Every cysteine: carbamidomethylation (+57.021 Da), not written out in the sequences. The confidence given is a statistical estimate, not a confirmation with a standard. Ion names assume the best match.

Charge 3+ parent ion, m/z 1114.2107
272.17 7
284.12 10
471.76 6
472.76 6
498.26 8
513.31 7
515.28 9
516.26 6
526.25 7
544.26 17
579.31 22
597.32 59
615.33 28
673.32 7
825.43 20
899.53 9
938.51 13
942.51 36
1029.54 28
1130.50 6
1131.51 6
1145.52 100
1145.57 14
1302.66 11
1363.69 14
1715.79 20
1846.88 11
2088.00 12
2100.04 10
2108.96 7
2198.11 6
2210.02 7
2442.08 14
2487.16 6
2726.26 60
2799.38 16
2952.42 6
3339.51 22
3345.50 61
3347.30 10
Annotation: 579.31 is y10-H2O²⁺, 1715.79 is b16-H2O, 1363.69 is y12, 2442.08 is b22, 1846.88 is b17, 899.53 is y8, 2108.96 is b19
Sequence: EVTAACVPEKDFAESVLMMGEFPVIVTGWK
Conf.: 0.60
Alternatives: none
Observed mass: 3339.610 Da

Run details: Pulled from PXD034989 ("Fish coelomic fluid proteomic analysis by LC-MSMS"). The protease here was trypsin. Acquisition instrument: timsTOF Pro.